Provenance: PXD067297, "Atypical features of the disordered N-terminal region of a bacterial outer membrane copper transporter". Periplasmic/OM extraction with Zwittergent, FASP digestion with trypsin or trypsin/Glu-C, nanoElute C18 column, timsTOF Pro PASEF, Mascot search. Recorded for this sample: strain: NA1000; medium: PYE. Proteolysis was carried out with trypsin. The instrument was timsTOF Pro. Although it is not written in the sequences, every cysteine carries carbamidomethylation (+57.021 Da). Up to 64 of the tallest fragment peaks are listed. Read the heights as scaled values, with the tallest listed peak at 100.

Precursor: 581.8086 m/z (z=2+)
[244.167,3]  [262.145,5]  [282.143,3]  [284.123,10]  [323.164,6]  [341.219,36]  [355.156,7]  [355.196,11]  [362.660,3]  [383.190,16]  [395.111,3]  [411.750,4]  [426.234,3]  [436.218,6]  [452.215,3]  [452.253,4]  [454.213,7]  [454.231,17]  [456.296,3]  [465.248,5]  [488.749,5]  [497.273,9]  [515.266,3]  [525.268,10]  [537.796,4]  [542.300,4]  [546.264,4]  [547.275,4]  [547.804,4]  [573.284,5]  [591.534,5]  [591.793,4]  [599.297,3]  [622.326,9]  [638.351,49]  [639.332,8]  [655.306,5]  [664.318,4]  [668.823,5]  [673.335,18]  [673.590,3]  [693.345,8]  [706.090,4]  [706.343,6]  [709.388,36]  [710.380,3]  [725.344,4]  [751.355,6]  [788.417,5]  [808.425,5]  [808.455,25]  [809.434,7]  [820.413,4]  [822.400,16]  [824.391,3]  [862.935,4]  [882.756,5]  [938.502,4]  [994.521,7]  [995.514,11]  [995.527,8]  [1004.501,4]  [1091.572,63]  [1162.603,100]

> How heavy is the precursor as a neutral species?
1161.603 Da, from (m/z − 1.00728) × 2.

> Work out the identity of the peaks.
244.167 [y2], 341.219 [y3], 638.351 [y6], 709.388 [y7], 355.196 [y7²⁺], 808.455 [y8], 994.521 [y10], 1091.572 [y11], 355.156 [b4], 454.231 [b5], 525.268 [b6], 622.326 [b7], 822.400 [b9], 452.253 [y4-H2O], 436.218 [b5-H2O], 426.234 [a5], 497.273 [a6], 284.123 [internal PGE], 383.190 [internal PGEV], 995.527 [y10 13C]

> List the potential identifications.
1. APGEVAPAEPPK | 99%